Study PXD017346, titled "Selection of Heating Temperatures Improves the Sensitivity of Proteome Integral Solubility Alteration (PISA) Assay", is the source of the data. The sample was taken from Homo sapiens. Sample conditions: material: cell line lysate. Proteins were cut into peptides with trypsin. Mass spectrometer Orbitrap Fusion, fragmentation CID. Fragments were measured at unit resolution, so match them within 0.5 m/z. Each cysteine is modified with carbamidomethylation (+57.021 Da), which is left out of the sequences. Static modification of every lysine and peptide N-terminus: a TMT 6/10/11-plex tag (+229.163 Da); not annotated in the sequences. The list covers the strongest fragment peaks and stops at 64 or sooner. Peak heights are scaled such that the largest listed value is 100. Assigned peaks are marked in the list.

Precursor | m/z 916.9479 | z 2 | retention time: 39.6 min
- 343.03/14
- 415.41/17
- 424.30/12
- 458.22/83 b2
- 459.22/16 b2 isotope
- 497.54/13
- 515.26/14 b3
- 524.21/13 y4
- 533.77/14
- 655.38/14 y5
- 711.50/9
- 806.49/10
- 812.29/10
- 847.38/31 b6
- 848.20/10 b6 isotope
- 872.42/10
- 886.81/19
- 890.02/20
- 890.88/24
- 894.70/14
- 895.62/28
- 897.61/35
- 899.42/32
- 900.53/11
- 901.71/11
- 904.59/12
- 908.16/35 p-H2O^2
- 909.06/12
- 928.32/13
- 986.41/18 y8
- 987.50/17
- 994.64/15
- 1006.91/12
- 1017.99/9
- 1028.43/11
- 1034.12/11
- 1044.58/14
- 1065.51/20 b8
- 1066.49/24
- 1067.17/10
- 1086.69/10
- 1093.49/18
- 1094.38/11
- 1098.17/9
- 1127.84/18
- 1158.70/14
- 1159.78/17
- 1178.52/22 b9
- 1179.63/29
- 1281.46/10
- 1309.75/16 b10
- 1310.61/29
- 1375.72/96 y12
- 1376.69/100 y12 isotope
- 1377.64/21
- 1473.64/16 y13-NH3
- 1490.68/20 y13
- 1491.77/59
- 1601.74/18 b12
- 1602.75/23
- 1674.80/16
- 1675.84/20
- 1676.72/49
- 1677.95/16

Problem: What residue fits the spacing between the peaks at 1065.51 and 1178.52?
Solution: Observed 113.01, residue mass 113.08, matched to leucine or isoleucine (L/I).

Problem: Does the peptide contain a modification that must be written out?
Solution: No modification to report.

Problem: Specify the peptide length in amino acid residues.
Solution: A total of 14 residues.

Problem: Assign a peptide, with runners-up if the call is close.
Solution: LDGCTAFALMYEGR
Assignment confidence: very strong, 99%

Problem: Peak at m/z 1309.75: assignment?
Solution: You are looking at b10 at m/z 1309.75, which corresponds to the first 10 residues (LDGCTAFALM), charge 1+.